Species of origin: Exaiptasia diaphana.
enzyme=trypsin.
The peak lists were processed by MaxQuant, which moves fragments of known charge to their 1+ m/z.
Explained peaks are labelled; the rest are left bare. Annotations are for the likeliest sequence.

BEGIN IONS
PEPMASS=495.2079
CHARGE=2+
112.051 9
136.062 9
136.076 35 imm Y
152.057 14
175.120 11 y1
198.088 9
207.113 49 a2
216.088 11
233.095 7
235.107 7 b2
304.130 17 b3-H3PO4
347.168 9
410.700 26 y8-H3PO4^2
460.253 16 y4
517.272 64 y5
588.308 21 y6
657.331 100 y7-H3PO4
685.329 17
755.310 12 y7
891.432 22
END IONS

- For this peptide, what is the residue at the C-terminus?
  Arginine, R.

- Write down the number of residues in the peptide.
  9 residues.

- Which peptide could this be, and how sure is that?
  AYS(+79.97)AGGIDR, probability 99%

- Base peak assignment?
  That peak, m/z 657.331, is y7-H3PO4: the last 7 residues (SAGGIDR), charge 1+ after loss of phosphoric acid.

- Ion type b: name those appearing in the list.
  b2.

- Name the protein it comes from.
  PH domain-containing protein (A0A913WTZ3), residues 866 to 874 (other genes whose proteins hold it: 1).